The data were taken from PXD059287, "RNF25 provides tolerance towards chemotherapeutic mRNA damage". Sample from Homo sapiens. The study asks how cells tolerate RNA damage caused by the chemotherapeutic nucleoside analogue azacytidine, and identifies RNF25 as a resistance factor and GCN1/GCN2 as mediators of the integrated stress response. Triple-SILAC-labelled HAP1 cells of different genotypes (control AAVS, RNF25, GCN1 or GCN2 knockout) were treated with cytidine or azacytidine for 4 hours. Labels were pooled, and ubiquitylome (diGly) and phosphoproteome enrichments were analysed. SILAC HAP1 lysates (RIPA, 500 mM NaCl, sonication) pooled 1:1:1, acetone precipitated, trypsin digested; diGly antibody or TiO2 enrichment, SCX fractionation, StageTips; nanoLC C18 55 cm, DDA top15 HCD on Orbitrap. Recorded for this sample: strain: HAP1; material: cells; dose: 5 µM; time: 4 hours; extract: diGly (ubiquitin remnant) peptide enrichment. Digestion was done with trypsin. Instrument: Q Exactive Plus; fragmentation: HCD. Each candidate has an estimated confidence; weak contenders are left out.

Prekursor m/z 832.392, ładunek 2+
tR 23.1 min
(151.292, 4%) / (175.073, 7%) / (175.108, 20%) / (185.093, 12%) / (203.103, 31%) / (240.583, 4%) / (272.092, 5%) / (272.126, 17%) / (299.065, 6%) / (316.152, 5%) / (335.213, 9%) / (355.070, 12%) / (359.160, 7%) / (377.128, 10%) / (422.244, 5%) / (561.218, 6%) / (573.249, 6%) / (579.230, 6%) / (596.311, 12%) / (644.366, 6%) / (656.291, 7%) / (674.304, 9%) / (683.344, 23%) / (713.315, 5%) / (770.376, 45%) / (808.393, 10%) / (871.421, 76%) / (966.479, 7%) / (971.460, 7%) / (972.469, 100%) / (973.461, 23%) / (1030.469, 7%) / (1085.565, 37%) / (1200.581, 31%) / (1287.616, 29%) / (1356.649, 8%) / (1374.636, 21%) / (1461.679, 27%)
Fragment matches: y3 (335.21), y4 (422.24), y6 (596.31), y7 (683.34), y8 (770.38), y9 (871.42), y10 (972.47), y11 (1085.57), y12 (1200.58), y13 (1287.62), y14 (1374.64), y15 (1461.68), b2 (203.10), b6 (579.23), y14-18 (1356.65), b2-18 (185.09), b3-18 (272.13), b4-18 (359.16), b6-18 (561.22), b7-18 (674.30), a2 (175.11), internal-SS (175.07), internal-SDL (316.15), internal-SSSD (377.13)
Suggested sequence: TTSSSDLTTSSSSSGPR[Label:13C(6)]
Probability correct: 99%
Mods: a heavy SILAC label on R17; Calculated mass: 1662.7640 Da; Intensity explained: 83%; Cleavages seen: 12 of 16; Source protein: DDB1- and CUL4-associated factor 10 (DCAF10, Q5QP82); Residues: 347-363; Taxon: Homo sapiens; Neutral mass: 1662.769 Da